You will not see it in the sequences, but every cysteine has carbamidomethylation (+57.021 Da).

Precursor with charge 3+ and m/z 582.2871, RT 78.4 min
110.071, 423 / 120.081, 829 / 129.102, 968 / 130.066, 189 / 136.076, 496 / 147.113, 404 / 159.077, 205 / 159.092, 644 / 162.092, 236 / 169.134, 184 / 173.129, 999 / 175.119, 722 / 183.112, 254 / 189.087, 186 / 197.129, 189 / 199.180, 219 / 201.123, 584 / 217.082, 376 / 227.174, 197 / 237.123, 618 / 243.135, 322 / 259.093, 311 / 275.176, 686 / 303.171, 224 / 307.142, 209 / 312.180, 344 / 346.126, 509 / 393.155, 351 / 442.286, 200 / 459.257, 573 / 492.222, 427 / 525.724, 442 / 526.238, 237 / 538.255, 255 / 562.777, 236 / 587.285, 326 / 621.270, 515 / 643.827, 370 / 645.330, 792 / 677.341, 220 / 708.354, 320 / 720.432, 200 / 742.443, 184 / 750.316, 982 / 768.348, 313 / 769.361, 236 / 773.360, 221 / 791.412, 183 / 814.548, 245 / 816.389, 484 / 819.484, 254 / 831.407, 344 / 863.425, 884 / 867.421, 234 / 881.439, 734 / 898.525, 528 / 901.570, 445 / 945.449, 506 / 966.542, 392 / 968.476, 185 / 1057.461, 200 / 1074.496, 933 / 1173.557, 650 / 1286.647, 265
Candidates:
#1 LSEELVENWWFHR	0.99
Chemical formula: C82H113N21O22
Calculated mass: 1743.8369 Da
Precursor error: +1.5 ppm
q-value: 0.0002
Precursor neutral mass: 1743.839 Da
Peptide ends: one end was not made by the enzyme
Ion assignments:
- 110.071: imm. H
- 120.081: imm. F
- 159.092: imm. W
- 173.129: a2
- 175.119: y1
- 183.112: b2-H2O
- 201.123: b2
- 312.180: y2
- 346.126: int(SEE)
- 587.285: y8^2
- 643.827: y9^2
- 645.330: y4
- 708.354: y10^2
- 816.389: y12^2
- 831.407: y5
- 945.449: y6
- 1057.461: y7-NH3
- 1074.496: y7
- 1173.557: y8
- 1286.647: y9

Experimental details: Species sampled: Mus musculus. Digestion enzyme: trypsin. Note that the data were acquired on Orbitrap Exploris 480 with HCD fragmentation.